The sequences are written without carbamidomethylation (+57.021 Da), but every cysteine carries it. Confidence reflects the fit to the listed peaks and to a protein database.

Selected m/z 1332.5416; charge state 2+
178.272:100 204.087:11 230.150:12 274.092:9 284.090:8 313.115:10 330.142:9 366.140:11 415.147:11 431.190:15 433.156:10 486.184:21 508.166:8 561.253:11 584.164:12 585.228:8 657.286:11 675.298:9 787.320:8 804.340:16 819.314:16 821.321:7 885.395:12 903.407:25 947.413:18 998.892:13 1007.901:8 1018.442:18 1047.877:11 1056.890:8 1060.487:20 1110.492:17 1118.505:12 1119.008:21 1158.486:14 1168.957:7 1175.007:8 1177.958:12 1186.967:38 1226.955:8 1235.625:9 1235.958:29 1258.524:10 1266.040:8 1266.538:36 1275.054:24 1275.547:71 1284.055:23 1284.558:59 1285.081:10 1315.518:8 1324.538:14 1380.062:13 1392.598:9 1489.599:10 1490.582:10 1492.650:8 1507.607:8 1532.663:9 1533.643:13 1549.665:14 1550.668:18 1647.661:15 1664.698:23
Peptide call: ESDTKNEVNGTSEDIKSEGDTQS[+79.9663]N
Probability: 0.65
Alternative assignments: ESDTKNEVNGTSEDIKS[+79.9663]EGDTQSN 0.15; ESDTKNEVNGTSEDIKSEGDT[+79.9663]QSN 0.15
Localization is not certain.
Measured neutral mass: 2663.069 Da
Fragment annotation, assuming the first: {"330.142": "y3-H3PO4", "415.147": "b4-H2O", "431.190": "y4-H3PO4", "433.156": "b4", "561.253": "b5", "657.286": "b6-H2O", "675.298": "b6", "787.320": "b7-NH3", "804.340": "b7", "819.314": "y8-H3PO4", "885.395": "b8-H2O", "903.407": "b8", "947.413": "y9-H3PO4", "1060.487": "y10-H3PO4", "1110.492": "b21-NH3++", "1119.008": "b21++", "1158.486": "y10", "1266.538": "b23++", "1489.599": "y13", "1490.582": "y13 isotope", "1492.650": "y14-H3PO4", "1549.665": "y15-H3PO4", "1550.668": "y15-H3PO4 isotope", "1647.661": "y15"}

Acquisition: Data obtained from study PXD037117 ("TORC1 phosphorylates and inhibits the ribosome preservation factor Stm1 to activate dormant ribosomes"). The study's record names Saccharomyces cerevisiae and Homo sapiens. Run on Orbitrap Fusion Lumos.